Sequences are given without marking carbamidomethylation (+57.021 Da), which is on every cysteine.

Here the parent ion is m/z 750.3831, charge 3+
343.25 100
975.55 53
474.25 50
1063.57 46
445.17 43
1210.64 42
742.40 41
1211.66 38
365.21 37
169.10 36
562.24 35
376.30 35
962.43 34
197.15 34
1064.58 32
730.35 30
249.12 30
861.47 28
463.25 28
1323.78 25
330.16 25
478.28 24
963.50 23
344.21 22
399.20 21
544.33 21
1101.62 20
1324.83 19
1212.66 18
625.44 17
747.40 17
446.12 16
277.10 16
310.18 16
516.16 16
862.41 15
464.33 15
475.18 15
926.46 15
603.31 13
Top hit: EFADVPAPVLFTTNCIMPVK
Confidence: 99%
PTMs: only the fixed ones
Monoisotopic mass: 2248.1272 Da
Error: +0.1 ppm
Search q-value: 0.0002
Precursor neutral mass: 2248.127 Da
Explained peaks:
343.25 100 [y3]
975.55 53 [?]
474.25 50 [y4]
1063.57 46 [y9]
445.17 43 [b4-H2O]
1210.64 42 [y10]
742.40 41 [?]
1211.66 38 [y10 iso1]
365.21 37 [?]
169.10 36 [?]
562.24 35 [b5]
376.30 35 [?]
962.43 34 [y8]
197.15 34 [?]
1064.58 32 [y9 iso1]
730.35 30 [b7]
249.12 30 [a2]
861.47 28 [y7]
463.25 28 [b4]
1323.78 25 [y11]
330.16 25 [b3-H2O]
478.28 24 [?]
963.50 23 [y8 iso1]
344.21 22 [?]
399.20 21 [?]
544.33 21 [b5-H2O]
1101.62 20 [?]
1324.83 19 [y11 iso1]
1212.66 18 [?]
625.44 17 [?]
747.40 17 [y6]
446.12 16 [b4-H2O iso1]
277.10 16 [b2]
310.18 16 [?]
516.16 16 [?]
862.41 15 [y7 iso1]
464.33 15 [?]
475.18 15 [y4 iso1]
926.46 15 [b9]
603.31 13 [?]

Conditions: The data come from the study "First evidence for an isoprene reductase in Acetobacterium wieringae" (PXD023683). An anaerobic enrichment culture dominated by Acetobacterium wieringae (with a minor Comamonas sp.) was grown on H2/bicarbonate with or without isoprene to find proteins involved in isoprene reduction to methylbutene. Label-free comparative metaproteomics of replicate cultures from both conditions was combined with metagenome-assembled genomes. Sample details: organism: enrichment culture (Acetobacterium wieringae and Comamonas sp.); material: cells; medium: H2/bicarbonate minimal medium; treatment: isoprene; time: 10 days. Proteolysis was carried out with trypsin. These are HCD spectra acquired on Orbitrap Fusion Lumos. Fragment tolerance: 0.5 m/z.